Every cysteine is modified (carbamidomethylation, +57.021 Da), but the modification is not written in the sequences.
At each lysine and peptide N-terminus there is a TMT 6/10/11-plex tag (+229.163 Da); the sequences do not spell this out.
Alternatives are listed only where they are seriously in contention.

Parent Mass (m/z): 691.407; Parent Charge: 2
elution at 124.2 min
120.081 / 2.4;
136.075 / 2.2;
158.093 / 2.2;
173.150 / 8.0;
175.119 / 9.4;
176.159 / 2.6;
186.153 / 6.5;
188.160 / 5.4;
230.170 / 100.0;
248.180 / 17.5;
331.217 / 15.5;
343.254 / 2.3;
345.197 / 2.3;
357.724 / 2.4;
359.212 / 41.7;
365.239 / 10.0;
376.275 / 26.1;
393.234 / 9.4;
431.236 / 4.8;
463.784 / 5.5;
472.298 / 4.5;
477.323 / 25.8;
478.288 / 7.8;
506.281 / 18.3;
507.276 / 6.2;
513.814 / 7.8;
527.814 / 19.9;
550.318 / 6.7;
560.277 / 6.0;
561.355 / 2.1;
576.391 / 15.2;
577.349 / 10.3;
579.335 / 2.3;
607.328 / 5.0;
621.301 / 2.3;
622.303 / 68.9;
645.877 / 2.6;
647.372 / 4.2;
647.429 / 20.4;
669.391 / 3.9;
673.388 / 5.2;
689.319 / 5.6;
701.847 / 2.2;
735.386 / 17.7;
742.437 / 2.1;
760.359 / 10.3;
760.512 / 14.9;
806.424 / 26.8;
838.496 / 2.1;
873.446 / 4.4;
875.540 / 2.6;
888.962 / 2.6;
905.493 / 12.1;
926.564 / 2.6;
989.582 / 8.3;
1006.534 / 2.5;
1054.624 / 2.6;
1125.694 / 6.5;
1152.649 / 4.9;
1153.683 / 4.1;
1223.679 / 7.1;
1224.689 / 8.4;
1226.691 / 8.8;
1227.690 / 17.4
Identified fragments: y1+ +K = 376.275 | y2+ +T = 477.323 | y3+ +V = 576.391 | y4+ +A = 647.429 | y5+ +I = 760.512 | y6+ +D = 875.540 | y7+ +N = 989.582 | b1+ +Y = 393.234 | b2+ +N = 507.276 | b3+ +D = 622.303 | b4+ +I = 735.386 | b5+ +A = 806.424 | b6+ +V = 905.493 | b7+ +T = 1006.534 | a1+ = 365.239 | imm Y = 136.075 | tag ion = 230.170
Proposed sequence: YNDIAVTK
Confidence: 99%
Formula: C57[13C]8H106N12[15N]2O18
Calculated monoisotopic mass: 1380.8019 Da
From protein: Ubiquitin carboxyl-terminal hydrolase 25 (USP25, Q9UHP3)
Protein positions: 623-630
Taxon: Homo sapiens
Precursor neutral mass: 1380.799 Da
Stretches of unproven order: none

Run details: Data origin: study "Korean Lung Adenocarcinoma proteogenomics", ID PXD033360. Biological source: Homo sapiens. Proteolytic enzyme: trypsin. Acquisition details: instrument Q Exactive, fragmentation HCD.